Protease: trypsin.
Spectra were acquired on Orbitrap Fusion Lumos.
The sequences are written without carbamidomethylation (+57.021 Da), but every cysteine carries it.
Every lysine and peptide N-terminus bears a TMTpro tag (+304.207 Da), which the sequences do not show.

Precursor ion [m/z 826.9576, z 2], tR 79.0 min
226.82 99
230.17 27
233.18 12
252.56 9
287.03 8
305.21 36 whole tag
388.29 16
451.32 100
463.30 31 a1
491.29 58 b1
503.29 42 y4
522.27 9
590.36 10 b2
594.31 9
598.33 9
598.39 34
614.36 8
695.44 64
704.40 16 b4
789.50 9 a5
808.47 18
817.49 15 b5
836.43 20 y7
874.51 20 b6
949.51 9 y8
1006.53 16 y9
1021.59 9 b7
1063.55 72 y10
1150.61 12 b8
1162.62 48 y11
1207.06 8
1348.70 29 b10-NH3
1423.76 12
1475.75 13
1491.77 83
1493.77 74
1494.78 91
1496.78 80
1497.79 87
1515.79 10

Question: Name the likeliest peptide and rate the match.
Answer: WVGGIGFESQIR
Certainty: 0.99

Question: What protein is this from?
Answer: Osmotically inducible protein C (yhfA, Q6ML55), residues 10 to 21.

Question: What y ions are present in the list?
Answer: y4, y7, y8, y9, y10 and y11.

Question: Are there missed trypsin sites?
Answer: Zero missed sites.

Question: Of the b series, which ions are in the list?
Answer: b1, b2, b4, b5, b6, b7 and b8.